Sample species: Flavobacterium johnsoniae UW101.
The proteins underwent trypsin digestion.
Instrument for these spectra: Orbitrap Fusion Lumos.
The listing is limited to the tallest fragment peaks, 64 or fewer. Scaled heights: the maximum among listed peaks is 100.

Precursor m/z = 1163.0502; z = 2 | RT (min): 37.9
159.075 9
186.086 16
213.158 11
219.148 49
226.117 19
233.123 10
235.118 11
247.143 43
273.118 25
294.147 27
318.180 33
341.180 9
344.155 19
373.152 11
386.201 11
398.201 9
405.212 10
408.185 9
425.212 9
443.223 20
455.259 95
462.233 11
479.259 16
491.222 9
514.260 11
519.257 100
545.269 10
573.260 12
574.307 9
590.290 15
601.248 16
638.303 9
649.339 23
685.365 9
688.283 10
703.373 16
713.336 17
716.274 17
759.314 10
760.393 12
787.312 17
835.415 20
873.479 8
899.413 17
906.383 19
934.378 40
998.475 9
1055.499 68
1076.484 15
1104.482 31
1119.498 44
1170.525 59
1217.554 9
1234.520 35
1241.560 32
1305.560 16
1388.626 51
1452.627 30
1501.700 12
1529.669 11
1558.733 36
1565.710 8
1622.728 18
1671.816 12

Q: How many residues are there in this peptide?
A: The peptide has 21 residues.

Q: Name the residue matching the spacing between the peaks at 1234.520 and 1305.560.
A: Observed 71.040, residue mass 71.037, matched to alanine (A).

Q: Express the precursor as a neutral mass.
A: M = (m/z − 1.00728) × 2 = 2324.086 Da.

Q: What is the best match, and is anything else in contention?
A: FVASGQLGIFAN[Deamidated]GYWGHPQM[Oxidation]K (prob. 99%)

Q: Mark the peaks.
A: 219.148 [a2]; 247.143 [b2]; 273.118 [int SGQ]; 294.147 [y2]; 318.180 [b3]; 344.155 [int ASGQ]; 373.152 [int PQM[Oxidation]]; 386.201 [int SGQL]; 405.212 [b4]; 455.259 [y4-CH4SO]; 462.233 [b5]; 519.257 [y4]; 573.260 [b6-NH3]; 590.290 [b6]; 649.339 [y6-CH4SO]; 685.365 [b7-H2O]; 703.373 [b7]; 713.336 [y6]; 760.393 [b8]; 835.415 [y7-CH4SO]; 873.479 [b9]; 899.413 [y7]; 998.475 [y8-CH4SO]; 1055.499 [y9-CH4SO]; 1119.498 [y9]; 1170.525 [y10-CH4SO]; 1234.520 [y10]; 1241.560 [y11-CH4SO]; 1305.560 [y11]; 1388.626 [y12-CH4SO]; 1452.627 [y12]; 1558.733 [y14-CH4SO]; 1565.710 [y13]; 1622.728 [y14]; 1671.816 [y15-CH4SO]

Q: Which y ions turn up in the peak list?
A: y2, y4, y6, y7, y9, y10, y11, y12, y13 and y14.